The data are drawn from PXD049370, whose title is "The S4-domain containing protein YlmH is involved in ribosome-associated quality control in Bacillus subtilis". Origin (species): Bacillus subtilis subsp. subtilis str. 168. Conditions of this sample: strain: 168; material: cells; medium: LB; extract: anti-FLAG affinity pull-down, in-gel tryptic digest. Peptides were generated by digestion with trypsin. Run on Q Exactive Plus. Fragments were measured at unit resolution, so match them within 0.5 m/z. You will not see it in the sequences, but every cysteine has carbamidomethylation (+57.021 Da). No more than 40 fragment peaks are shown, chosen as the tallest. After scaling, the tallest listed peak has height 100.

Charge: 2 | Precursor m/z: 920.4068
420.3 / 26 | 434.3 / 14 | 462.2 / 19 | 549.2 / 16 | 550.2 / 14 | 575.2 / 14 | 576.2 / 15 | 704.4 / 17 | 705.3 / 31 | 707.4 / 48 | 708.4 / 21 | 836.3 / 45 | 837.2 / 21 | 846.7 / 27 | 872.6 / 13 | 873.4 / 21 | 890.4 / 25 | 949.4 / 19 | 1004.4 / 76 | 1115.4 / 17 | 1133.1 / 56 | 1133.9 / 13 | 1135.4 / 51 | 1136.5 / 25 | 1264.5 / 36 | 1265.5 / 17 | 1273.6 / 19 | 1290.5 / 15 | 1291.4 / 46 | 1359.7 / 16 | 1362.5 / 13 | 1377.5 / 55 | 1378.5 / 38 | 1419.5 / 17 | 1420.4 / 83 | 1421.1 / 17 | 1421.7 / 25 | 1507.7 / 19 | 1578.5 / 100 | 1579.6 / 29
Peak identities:
- 420.3: y4
- 549.2: y5
- 707.4: y7
- 836.3: y8
- 949.4: y9
- 1135.4: y11
- 1264.5: y12
- 1377.5: y13
- 576.2: b5
- 705.3: b6
- 1004.4: b9
- 1291.4: b12
- 1420.4: b13
- 1507.7: b14
- 1578.5: b15
- 873.4: b8-18
- 1115.4: b10-18
- 1273.6: b12-18
- 708.4: y7+i
- 837.2: y8+i
- 1136.5: y11+i
- 1265.5: y12+i
- 1378.5: y13+i
- 1579.6: b15+i
Interpretation: GQ[Deamidated]YILEGEIESAESANE [likely, 80%]